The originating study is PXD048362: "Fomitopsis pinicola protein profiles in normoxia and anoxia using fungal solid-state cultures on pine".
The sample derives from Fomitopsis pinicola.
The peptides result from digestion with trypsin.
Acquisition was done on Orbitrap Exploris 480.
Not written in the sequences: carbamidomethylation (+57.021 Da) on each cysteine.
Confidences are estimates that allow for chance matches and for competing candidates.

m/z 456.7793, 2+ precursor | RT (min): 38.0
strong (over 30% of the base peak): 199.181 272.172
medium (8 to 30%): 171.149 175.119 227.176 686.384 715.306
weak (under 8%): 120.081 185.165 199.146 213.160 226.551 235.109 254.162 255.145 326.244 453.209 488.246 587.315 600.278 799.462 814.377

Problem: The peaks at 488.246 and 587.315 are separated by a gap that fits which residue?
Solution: It works out to 99.069, which fits valine (V) (residue mass 99.068).

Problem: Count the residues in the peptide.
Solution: The peptide has 8 residues.

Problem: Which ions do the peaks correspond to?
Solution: y1 at 175.119 | y2 at 272.172 | y4 at 488.246 | y5 at 587.315 | y6 at 686.384 | y7 at 799.462 | b2 at 227.176 | b3 at 326.244 | y2-H2O at 254.162 | y2-NH3 at 255.145 | a2 at 199.181 | internal-IV-CO at 185.165 | internal-IV at 213.160

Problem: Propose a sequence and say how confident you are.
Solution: LIVVTDPR [high]
Likely also present: VVDFYDR [z=2] - b2 at 199.146 | y3 at 453.209 | y4 at 600.278 | y5 at 715.306 | y6 at 814.377